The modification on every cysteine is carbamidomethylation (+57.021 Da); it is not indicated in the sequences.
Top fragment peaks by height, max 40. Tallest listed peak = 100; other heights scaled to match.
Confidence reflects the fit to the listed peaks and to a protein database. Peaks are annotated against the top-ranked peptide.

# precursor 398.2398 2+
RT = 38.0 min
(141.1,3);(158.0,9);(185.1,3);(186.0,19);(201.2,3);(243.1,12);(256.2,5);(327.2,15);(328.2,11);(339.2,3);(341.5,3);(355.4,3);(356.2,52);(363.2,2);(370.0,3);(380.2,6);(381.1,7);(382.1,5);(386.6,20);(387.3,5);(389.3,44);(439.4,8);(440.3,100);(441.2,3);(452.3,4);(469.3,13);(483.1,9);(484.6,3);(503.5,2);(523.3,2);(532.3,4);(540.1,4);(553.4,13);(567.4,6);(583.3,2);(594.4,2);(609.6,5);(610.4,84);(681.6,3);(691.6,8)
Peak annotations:
y1 +R(+10.01): 185.1
y2 +A: 256.2
y3 +A: 327.2
y4 +L: 440.3
y5 +I: 553.4
y6 +G: 610.4
y7 +A: 681.6
b2 +NA: 186.0
b3 +G: 243.1
b4 +I: 356.2
b5 +L: 469.3
b4-NH3: 339.2
b5-NH3: 452.3
b6-NH3: 523.3
b7-NH3: 594.4
a2: 158.0
precursor-H2O^2+: 389.3
y4 M+1: 441.2
Top candidate: NAGILAAR(+10.01)
Estimated confidence: confident, 99%
Modifications: a heavy SILAC label on R8; Elemental formula: C27[13C]6H60N8[15N]4O10; Calculated monoisotopic mass: 794.4638 Da; Precursor mass error: +1.6 ppm; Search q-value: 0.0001; From protein: N5-carboxyaminoimidazole ribonucleotide mutase (purE, A0A0H3K7Y1); Species: Staphylococcus aureus; Measured neutral mass: 794.465 Da; Residues the ladder does not order: none

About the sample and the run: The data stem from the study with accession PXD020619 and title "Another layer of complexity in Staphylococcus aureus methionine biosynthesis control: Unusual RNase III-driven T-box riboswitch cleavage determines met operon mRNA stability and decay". The sample was obtained from Staphylococcus aureus subsp. aureus str. Newman. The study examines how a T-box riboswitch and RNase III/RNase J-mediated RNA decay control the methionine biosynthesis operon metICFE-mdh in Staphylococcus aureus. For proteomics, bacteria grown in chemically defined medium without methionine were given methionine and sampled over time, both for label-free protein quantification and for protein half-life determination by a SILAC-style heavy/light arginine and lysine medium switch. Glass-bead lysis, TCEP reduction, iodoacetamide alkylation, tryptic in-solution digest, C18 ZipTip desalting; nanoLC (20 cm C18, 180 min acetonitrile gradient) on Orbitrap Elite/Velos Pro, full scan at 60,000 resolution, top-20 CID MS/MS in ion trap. Digestion protease: trypsin. Fragmentation was done with CID. MS2 resolution: low (0.5 m/z tolerance).